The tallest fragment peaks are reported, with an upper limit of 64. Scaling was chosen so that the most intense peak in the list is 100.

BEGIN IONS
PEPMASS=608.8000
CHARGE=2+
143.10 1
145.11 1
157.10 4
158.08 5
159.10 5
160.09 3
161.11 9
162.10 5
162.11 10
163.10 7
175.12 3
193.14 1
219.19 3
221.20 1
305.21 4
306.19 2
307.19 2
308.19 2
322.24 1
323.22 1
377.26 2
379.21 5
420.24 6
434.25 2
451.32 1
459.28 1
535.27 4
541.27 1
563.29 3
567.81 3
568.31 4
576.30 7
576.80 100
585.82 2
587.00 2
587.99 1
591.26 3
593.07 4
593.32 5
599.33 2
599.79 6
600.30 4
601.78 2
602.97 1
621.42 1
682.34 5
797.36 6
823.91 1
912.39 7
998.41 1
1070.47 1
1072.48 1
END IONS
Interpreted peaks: 175.12: y1 +R, 535.27: y4 +M[Oxidation]NV, 797.36: y6 +FD, 420.24: b1 +[iTRAQ8plex]-D, 682.34: b3 +FD, 576.80: p-CH4SO++, 599.79: p-H2O++, 600.30: p-NH3++
Assignment: [iTRAQ8plex]-DFDM[Oxidation]NVR
Est. probability: 0.85
Alternative assignments: none
Modifications: an iTRAQ 8-plex tag on the N-terminus and oxidation on M4
Chemical formula: C44[13C]7H81N14[15N]O17S
Monoisotopic mass: 1215.5861 Da
Explained intensity: 50%

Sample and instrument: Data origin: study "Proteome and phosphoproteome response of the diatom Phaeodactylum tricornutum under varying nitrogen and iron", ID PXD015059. The biological source of the sample is Phaeodactylum tricornutum. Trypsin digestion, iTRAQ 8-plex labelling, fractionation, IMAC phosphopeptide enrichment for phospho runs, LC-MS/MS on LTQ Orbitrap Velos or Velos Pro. Experimental condition: material: cells. The peptides come from proteins digested with trypsin. The measurements were made on LTQ Orbitrap Velos.